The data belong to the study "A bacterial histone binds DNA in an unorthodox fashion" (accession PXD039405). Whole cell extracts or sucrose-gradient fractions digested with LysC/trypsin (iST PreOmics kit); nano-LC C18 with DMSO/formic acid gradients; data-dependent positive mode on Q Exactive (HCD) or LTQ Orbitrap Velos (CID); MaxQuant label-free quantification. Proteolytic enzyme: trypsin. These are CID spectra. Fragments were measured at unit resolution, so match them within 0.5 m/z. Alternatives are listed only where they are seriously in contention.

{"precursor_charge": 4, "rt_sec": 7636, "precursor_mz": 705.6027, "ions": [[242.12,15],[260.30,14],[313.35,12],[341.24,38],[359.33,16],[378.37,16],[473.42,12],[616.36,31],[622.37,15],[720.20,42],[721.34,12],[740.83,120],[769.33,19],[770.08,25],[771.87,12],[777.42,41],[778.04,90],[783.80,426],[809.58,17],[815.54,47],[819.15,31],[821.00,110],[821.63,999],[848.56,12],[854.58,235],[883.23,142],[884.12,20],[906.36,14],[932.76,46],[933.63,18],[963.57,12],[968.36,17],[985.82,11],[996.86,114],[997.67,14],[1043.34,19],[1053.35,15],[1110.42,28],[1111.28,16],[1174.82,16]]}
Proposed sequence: DGSVIENLGAVGAVVGHELGHSIDDSGSK
Probability: 99%
Other contenders: none in contention
Chemical formula: C118H191N35O45; Theoretical neutral mass: 2818.3733 Da; Explained intensity: 44%; Cleavages seen: 7 of 28; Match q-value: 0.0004; Taxon: Bdellovibrio bacteriovorus; Measured neutral mass: 2818.382 Da
Explained peaks: 341.24 = b4-18; 740.83 = y23^3; 783.80 = y24^3; 819.15 = y16^2; 821.00 = y25^3; 854.58 = y17^2; 883.23 = y18^2 or y27^3; 932.76 = y19^2; 996.86 = y21^2; 1110.42 = y23^2